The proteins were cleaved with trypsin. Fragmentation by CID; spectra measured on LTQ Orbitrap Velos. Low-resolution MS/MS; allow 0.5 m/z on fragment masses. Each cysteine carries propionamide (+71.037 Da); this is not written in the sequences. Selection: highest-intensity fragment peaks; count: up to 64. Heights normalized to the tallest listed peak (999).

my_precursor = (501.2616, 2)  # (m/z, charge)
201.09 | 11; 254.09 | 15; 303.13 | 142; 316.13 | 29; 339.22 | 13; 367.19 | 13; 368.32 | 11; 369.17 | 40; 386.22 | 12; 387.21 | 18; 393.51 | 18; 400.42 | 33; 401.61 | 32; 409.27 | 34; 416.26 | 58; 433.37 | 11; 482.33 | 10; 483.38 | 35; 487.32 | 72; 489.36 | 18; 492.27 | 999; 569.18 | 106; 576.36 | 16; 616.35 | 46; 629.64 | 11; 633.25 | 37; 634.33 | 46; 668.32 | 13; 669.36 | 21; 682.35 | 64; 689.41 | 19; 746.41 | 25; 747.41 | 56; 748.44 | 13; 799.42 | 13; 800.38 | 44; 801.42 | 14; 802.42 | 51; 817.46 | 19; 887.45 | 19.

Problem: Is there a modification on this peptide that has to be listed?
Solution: No, none to report.

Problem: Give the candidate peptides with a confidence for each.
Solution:
1) QAWEAIGAR, 0.99

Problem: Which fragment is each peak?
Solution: 303.13 is y3; 369.17 is b3-NH3; 416.26 is y4; 487.32 is y5; 492.27 is precursor-H2O++; 569.18 is b5-NH3; 616.35 is y6; 682.35 is b6-NH3; 802.42 is y7

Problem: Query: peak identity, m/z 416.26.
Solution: At m/z 416.26: y4, corresponding to the last 4 residues (IGAR), charge 1+.

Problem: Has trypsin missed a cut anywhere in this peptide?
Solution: Missed cleavages: none.

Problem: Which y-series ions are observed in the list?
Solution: y3, y4, y5, y6 and y7.

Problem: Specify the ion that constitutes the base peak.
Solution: At m/z 492.27 the ion is precursor-H2O++, which denotes the whole peptide after loss of water.